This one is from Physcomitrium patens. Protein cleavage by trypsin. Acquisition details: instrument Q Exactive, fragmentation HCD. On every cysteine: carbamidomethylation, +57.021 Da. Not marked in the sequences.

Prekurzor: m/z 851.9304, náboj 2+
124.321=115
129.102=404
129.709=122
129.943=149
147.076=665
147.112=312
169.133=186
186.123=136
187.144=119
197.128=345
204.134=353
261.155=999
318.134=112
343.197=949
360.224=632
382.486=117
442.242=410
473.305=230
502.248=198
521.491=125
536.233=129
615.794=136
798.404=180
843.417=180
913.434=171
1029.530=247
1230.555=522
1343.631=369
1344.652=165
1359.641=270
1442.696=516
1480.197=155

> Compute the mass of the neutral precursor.
It is 1701.846 Da, since (m/z − 1.00728) × 2 gives that value.

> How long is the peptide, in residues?
16 residues in total.

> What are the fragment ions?
129.102 (y1-H2O) | 147.112 (y1) | 186.123 (y2-H2O) | 204.134 (y2) | 261.155 (y3) | 343.197 (y4-NH3) | 360.224 (y4) | 442.242 (b4) | 473.305 (y5) | 615.794 (b11++) | 798.404 (b7) | 843.417 (parent-NH3++) | 913.434 (b8) | 1230.555 (b11) | 1343.631 (b12) | 1359.641 (y13-NH3) | 1442.696 (b13)

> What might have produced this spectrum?
RVADIQDDTSEIVGGK
Conf.: very high, 99%

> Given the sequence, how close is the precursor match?
Against the calculated m/z of 851.9339, the error is -4.2 ppm.

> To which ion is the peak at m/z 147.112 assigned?
The peak at m/z 147.112 comes from y1, that is, the last residue (K), charge 1+.